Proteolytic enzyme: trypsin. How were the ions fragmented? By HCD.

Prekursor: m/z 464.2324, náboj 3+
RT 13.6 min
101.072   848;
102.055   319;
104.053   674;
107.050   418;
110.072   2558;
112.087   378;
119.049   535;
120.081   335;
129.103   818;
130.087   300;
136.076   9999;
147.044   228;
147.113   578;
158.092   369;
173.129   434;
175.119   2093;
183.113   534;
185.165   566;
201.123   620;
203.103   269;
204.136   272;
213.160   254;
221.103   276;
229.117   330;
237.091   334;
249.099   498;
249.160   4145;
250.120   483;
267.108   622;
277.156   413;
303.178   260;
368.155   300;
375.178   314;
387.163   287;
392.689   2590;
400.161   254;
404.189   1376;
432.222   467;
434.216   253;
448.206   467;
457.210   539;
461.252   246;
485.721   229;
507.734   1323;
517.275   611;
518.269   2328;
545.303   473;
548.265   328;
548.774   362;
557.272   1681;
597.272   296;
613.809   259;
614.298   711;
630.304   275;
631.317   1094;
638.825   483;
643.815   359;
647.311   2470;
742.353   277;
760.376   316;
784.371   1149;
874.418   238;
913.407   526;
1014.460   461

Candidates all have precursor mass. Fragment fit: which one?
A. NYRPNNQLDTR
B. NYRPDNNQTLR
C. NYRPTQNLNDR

Option C, NYRPTQNLNDR. Matching b and y ions: 3 for A, 3 for B and 8 for C.

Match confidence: 0.95
Peak labels: [(101.072, "Q immonium"), (112.087, "R-NH3 immonium"), (136.076, "Y immonium"), (158.092, "y1-NH3"), (175.119, "y1"), (250.120, "a2"), (387.163, "y3-NH3"), (404.189, "y3"), (434.216, "b3"), (517.275, "y4"), (631.317, "y5"), (638.825, "y10 2+"), (760.376, "b6"), (874.418, "b7")]
Likely interfering peptide: YIVTEHEGSQAR/3 at m/z 463.90, with b2 277.156, y5 518.269, y6 647.311, y7 784.371, y9 1014.460